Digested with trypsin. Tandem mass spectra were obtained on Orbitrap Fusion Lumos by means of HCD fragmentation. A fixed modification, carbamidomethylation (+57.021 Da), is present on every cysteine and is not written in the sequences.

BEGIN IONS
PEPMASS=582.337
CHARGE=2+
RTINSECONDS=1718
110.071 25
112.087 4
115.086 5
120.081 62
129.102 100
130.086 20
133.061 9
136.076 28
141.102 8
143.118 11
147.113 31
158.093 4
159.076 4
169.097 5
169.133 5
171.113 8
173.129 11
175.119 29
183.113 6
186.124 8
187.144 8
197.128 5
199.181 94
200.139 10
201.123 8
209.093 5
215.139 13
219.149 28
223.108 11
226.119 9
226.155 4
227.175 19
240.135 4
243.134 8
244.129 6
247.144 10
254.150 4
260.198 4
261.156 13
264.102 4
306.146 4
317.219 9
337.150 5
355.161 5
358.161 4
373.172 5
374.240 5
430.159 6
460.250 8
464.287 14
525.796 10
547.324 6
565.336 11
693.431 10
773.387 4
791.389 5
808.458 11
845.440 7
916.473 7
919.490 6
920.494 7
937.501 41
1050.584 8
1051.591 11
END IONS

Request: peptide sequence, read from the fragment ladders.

Precursor record: m/z 582.337 | charge 2+ | neutral mass 1162.659 Da.

Stepping through the y ions from the C-terminus, beginning from water plus a proton (19.018):
y1 147.113: +128.095 = K
y2 260.198: +113.085 = L/I
y3 317.219: +57.021 = G
y4 464.287: +147.068 = F
y5 565.336: +101.049 = T
y6 693.431: +128.095 = K
y7 808.458: +115.027 = D
y8 937.501: +129.043 = E
y9 1050.584: +113.083 = L/I
Remainder from the last y ion to MH+: 113.08 = L/I

The match is IIEDKTFGLK (calculated mass 1162.660 Da). Telling L from I takes more than these masses.

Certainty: 99%
Peak assignments:
y1	147.113
y2	260.198
y3	317.219
y4	464.287
y5	565.336
y6	693.431
y7	808.458
y8	937.501
y9	1050.584
y9^2	525.796
b2	227.175
y1-H2O	129.102
y1-NH3	130.086
y5-H2O	547.324
y8-H2O	919.490
y8-H2O^2	460.250
a2	199.181
GL-CO internal	143.118
GL internal	171.113
IE-CO internal	215.139
IE internal	243.134
DK internal	244.129
TFG internal	306.146
EDK-H2O internal	355.161
IED internal	358.161
EDK internal	373.172
imm(F)	120.081
y8-H2O isotope	920.494
y9 isotope	1051.591